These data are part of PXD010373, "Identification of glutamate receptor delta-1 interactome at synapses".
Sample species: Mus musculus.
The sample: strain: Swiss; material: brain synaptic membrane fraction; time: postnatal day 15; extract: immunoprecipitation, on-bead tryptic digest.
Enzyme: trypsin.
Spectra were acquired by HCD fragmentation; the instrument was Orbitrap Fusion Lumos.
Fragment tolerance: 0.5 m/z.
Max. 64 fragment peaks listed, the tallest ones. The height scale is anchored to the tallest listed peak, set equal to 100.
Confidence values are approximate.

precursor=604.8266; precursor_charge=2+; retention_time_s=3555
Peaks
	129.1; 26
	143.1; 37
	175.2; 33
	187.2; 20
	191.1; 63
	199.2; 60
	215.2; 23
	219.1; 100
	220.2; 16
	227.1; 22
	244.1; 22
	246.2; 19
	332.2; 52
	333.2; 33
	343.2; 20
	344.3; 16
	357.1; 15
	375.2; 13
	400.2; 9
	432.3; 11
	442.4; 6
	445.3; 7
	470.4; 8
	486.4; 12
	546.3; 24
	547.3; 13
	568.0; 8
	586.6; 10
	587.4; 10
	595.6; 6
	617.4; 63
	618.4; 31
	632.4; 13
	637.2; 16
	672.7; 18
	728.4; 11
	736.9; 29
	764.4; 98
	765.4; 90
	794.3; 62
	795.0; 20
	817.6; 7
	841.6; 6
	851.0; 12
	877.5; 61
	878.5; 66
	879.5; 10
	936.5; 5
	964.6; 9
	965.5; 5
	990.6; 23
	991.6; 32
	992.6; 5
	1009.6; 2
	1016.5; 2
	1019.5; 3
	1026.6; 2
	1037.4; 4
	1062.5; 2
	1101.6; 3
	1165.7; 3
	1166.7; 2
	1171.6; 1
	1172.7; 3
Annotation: 175.2 [y1]; 191.1 [a2]; 219.1 [b2]; 246.2 [y2]; 332.2 [b3]; 432.3 [y4]; 445.3 [b4]; 546.3 [y5]; 617.4 [y6]; 618.4 [y6+i]; 764.4 [y7]; 877.5 [y8]; 990.6 [y9]; 1016.5 [b10-H2O]
Candidates:
1. SMLLFANVSAR (prob. 99%)
Mods: none; Precursor mass error: +0.3 ppm; Explained intensity: 41%; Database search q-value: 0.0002; Source protein: IgLON family member 5 (Iglon5, Q8HW98); Species: Mus musculus; Measured neutral mass: 1207.639 Da